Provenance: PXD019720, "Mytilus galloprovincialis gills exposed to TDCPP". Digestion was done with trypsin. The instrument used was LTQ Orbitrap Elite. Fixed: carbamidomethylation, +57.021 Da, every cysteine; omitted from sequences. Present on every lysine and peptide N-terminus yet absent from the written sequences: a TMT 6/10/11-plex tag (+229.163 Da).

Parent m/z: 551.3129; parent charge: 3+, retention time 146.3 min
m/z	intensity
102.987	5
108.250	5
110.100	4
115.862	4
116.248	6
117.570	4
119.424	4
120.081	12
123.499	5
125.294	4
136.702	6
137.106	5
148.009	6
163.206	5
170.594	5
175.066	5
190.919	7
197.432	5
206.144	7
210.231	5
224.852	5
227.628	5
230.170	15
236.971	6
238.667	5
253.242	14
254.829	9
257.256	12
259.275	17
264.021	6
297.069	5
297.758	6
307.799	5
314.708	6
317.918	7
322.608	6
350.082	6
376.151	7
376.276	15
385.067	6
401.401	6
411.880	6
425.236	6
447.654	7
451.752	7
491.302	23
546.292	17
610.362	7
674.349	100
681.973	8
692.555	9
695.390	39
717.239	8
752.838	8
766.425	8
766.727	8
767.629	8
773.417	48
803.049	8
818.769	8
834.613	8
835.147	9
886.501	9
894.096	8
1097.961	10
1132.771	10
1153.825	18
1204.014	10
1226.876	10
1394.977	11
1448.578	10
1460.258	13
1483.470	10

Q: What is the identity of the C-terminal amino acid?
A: Lysine, symbol K.

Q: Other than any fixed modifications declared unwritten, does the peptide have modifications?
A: Negative.

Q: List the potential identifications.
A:
1. GMAGAGVLAGFDK (99%)

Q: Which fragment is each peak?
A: 120.081 imm F, 230.170 cleaved tag, 376.276 y1, 491.302 y2, 546.292 b4, 674.349 b6, 695.390 y4, 766.425 y5, 773.417 b7, 886.501 b8

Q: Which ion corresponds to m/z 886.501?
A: m/z 886.501 is assigned as b8, that is, the first 8 residues (GMAGAGVL), charge 1+.

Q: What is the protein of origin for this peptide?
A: ADP/ATP translocase (MGAL_10B012675, A0A8B6GV47), residues 277 to 289.